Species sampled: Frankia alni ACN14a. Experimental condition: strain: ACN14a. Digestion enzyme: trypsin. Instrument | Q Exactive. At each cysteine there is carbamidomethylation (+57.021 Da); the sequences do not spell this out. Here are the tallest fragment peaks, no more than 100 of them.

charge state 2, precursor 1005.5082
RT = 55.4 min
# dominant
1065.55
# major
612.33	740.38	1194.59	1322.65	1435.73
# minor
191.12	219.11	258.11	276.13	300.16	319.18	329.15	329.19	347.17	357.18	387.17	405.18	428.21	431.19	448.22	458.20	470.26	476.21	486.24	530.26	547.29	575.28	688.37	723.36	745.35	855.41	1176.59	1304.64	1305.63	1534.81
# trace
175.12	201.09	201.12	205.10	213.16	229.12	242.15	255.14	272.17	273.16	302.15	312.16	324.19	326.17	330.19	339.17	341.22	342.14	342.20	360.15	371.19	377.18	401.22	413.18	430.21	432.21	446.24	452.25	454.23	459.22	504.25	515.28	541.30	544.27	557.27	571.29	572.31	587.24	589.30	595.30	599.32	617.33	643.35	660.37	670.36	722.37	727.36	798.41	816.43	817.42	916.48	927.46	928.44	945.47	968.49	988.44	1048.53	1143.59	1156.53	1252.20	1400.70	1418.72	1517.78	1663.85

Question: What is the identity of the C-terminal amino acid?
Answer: Arginine, i.e. R.

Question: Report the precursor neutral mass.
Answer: 2009.002 Da, i.e. (m/z − 1.00728) × 2.

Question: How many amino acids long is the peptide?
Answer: Number of residues: 18.

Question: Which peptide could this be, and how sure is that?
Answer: AFGAEVLQEPIDQPWGPR (99%)

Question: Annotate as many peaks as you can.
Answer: y1 (175.12) | a2 (191.12) | int AE (201.09) | int EV-CO (201.12) | int FG (205.10) | int VL (213.16) | b2 (219.11) | int EV (229.12) | int LQ (242.15) | int QE (258.11) | y2 (272.17) | b3 (276.13) | int AEV (300.16) | y3-NH3 (312.16) | a4 (319.18) | int EVL-H2O (324.19) | int PID (326.17) | y3 (329.19) | int VLQ (341.22) | int EVL (342.20) | b4 (347.17) | int IDQ (357.18) | int LQE (371.19) | int FGAE (405.18) | a5 (448.22) | int PIDQ (454.23) | b5-H2O (458.20) | int EVLQ (470.26) | b5 (476.21) | y4 (515.28) | a6 (547.29) | b6-H2O (557.27) | b6 (575.28) | y5-NH3 (595.30) | y5 (612.33) | a7 (660.37) | b7-H2O (670.36) | b7 (688.37) | y6-NH3 (723.36) | y6 (740.38) | b8-H2O (798.41) | b8 (816.43) | y7 (855.41) | b9-H2O (927.46) | b9-NH3 (928.44) | b9 (945.47) | y8 (968.49) | y9-NH3 (1048.53) | y9 (1065.55) | y10-H2O (1176.59) | y10 (1194.59) | y11-H2O (1304.64) | y11-NH3 (1305.63) | y11 (1322.65) | y12-NH3 (1418.72) | y12 (1435.73) | y13-NH3 (1517.78) | y13 (1534.81) | y14 (1663.85)

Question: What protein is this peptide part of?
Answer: Lyase (FRAAL2073, Q0RP13), residues 99 to 116.

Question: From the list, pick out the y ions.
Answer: y1, y2, y3, y4, y5, y6, y7, y8, y9, y10, y11, y12, y13 and y14.